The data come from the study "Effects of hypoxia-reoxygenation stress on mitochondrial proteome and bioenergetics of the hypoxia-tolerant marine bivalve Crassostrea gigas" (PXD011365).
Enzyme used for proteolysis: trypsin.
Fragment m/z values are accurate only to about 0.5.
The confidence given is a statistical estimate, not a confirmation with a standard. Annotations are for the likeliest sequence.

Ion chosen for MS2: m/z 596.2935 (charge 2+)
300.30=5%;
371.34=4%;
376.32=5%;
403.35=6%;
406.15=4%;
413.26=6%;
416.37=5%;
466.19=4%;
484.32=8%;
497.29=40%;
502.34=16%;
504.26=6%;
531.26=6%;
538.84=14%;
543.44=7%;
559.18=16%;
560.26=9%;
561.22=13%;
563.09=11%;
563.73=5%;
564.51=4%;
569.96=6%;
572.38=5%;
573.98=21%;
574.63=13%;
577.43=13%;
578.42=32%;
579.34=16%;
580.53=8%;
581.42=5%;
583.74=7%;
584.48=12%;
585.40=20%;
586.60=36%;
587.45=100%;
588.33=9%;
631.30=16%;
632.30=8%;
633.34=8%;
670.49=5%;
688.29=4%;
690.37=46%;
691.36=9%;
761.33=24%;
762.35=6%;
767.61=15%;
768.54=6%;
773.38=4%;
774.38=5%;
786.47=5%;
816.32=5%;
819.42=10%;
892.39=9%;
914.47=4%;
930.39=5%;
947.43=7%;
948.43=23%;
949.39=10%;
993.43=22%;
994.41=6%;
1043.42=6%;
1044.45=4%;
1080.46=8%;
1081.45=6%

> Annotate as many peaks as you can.
y3: 376.32
y4: 504.26
y6: 690.37
y7: 761.33
y8: 892.39
y9: 993.43
y9++: 497.29
b3: 300.30
b5: 502.34
b6: 559.18
b7: 688.29
b8: 816.32
b9: 930.39
b4-H2O: 413.26
b5-H2O: 484.32
a6: 531.26
parent-H2O++: 587.45
y6 M+1: 691.36
y7 M+1: 762.35
y9 M+1: 994.41

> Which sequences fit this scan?
VVTMAGEQNSR (prob. 99%)

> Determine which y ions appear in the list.
y3, y4, y6, y7, y8 and y9.

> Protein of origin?
Dystrophin (A0A8W8JFQ6), residues 1085 to 1095; the same sequence is also encoded elsewhere (other genes: 1).

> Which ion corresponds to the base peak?
m/z 587.45 represents parent-H2O++, namely the whole peptide after loss of water.